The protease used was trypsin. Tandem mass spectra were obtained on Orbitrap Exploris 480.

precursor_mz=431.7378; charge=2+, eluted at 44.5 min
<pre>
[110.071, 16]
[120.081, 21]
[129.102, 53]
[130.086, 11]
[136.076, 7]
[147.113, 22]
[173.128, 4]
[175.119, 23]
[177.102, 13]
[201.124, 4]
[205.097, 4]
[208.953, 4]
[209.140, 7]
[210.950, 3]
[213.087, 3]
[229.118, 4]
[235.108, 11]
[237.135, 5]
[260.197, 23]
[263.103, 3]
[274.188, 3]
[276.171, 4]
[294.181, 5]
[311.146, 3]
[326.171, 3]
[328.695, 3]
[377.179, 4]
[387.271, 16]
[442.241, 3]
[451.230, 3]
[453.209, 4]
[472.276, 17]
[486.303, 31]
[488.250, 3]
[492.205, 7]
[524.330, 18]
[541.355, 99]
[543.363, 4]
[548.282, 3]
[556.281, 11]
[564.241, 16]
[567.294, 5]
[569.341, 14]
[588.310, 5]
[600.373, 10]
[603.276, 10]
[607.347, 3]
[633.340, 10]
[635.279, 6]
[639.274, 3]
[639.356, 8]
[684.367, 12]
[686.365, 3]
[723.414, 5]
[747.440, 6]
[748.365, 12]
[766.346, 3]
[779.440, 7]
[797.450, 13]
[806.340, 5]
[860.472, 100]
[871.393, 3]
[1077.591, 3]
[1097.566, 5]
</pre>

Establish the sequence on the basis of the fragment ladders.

Precursor: m/z 431.7378; charge: 2+; neutral mass: 861.461 Da.

From the C-terminus, the y series, with water plus one proton (19.018) as its origin:
y1 147.113: +128.095 = K
y2 260.197: +113.084 = L/I
y4 472.276: +212.079 = a gap (could be D + P, in either order)
y5 600.373: +128.097 = K
y6 747.440: +147.067 = F
Difference between MH+ and the last y ion: 115.03 = D

The b series is read from the N-terminus and starts from a proton (1.007):
b2 263.103: +262.096 = a gap (could be D + F, or M + M, in either order)
b4 488.250: +225.147 = a gap (could be K + P, in either order)
b5 603.276: +115.026 = D
Step from the final b ion to the whole peptide (MH+ - H2O): 241.18 = a gap (could be K + L/I, in either order)

From b 488.250, y 472.276 and the neutral mass: 97.05 = P

The matched peptide reads DFKPDLK and has a calculated mass of 861.460 Da. These steps cannot tell L from I.

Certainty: confident
What each peak is:
mz,ion
129.102,y1-H2O
260.197,y2
147.113,y1
120.081,imm(F)
472.276,y4
235.108,a2
130.086,y1-NH3
603.276,b5
600.373,y5
747.440,y6
488.250,b4
263.103,b2